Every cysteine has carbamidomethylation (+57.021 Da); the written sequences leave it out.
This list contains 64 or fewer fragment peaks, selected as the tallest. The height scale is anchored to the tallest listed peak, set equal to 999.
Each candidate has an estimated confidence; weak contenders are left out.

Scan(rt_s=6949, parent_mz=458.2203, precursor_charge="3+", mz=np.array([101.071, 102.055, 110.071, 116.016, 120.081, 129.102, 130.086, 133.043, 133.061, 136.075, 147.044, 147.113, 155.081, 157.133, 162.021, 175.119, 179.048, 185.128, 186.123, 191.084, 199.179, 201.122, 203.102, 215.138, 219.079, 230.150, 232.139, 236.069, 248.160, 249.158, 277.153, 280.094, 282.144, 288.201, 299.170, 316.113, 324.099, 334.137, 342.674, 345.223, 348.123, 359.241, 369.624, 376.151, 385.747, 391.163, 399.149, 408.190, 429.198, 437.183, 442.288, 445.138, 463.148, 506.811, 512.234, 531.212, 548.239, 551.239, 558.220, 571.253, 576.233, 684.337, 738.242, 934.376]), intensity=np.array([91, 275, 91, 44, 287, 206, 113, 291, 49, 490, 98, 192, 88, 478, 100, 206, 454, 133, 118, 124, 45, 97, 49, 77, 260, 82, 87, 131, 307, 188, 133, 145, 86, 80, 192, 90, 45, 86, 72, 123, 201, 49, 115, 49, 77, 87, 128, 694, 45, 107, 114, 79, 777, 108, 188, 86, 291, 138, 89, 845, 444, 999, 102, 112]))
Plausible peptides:
1. M[+15.9949]AEDLILYCTK - 99%
Formula: C59H97N13O20S2
Mass error: -1.7 ppm
Share of listed intensity explained: 65%
Neutral mass: 1371.639 Da
Order not fixed by the main ion series: M1-A2
Assigned peaks: 147.113: y1, 248.160: y2, 408.190: y3, 571.253: y4, 684.337: y5, 342.674: y5^2+, 219.079: b2, 348.123: b3, 463.148: b4, 576.233: b5, 129.102: y1-H2O, 130.086: y1-NH3, 230.150: y2-H2O, 391.163: y3-NH3, 155.081: b2-CH4SO, 399.149: b4-CH4SO, 445.138: b4-H2O, 512.234: b5-CH4SO, 558.220: b5-H2O, 191.084: a2, 548.239: a5, 249.158: int(LY-CO), 277.153: int(LY), 316.113: int(AED), 324.099: int(YC), 429.198: int(AEDL), 437.183: int(LYC), 102.055: immonium E, 133.043: immonium C(cam), 136.075: immonium Y

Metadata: This one is from Homo sapiens. Sample details: material: colorectal tissue, microdissected cells (FFPE); clinical group: cancer. Proteins were digested with trypsin. Fragmented by HCD.